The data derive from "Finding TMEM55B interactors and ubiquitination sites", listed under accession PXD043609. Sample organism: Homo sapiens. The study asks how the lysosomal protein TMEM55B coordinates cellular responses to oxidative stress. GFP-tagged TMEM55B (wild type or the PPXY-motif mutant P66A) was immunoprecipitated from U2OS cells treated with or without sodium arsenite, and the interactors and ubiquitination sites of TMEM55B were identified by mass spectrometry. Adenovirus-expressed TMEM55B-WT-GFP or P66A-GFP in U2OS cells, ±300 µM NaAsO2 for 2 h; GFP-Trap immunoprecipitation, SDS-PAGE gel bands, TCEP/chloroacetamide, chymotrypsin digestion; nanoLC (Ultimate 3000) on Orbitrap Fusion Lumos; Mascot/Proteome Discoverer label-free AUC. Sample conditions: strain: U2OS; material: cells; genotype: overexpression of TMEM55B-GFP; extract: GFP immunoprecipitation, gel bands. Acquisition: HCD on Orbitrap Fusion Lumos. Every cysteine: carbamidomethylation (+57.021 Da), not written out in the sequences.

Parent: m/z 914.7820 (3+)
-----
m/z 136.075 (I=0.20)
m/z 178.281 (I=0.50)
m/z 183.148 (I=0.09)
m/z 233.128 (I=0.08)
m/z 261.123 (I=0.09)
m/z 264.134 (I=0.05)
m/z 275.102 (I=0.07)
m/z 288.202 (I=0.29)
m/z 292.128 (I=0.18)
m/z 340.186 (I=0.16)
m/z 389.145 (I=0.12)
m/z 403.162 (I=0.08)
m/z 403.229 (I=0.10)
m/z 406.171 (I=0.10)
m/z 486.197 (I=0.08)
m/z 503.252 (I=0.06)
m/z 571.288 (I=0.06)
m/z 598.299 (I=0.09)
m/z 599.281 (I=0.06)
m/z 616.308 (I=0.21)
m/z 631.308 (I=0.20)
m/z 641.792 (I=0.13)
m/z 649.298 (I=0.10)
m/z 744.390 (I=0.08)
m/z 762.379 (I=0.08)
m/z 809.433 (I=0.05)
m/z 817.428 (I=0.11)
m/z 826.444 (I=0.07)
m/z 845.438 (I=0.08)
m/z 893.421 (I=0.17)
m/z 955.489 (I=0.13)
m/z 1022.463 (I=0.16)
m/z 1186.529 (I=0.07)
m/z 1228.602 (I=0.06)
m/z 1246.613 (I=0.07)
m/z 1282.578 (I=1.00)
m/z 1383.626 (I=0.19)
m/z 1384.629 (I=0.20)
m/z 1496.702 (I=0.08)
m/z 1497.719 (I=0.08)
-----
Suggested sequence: QYNPLPIEYQLTPYEMLMDDIR, 90%
PTMs: none; Mass error: +5.9 ppm; Bonds covered: 14 of 21; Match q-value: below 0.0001; Residues whose order the peaks leave open: Q1-Y2, P4-L5, P6-I7, Y9-Q10, P13-Y14, M18-D19, I21-R22
Annotated peaks:
m/z 136.075: immonium Y
m/z 233.128: int. PY-CO
m/z 261.123: int. PY
m/z 264.134: a2
m/z 275.102: b2-NH3
m/z 288.202: y2
m/z 292.128: b2
m/z 340.186: int. PIE
m/z 389.145: b3-NH3
m/z 403.229: y3
m/z 406.171: b3
m/z 486.197: b4-NH3
m/z 503.252: int. PIEY
m/z 598.299: b5-H2O
m/z 599.281: b5-NH3
m/z 616.308: b5
m/z 631.308: int. PIEYQ
m/z 641.792: y10 2+
m/z 649.298: y5
m/z 744.390: int. PIEYQL
m/z 762.379: y6
m/z 826.444: b7
m/z 893.421: y7
m/z 955.489: b8
m/z 1022.463: y8
m/z 1228.602: b10-H2O
m/z 1246.613: b10
m/z 1282.578: y10
m/z 1383.626: y11
m/z 1384.629: y11 isotope
m/z 1496.702: y12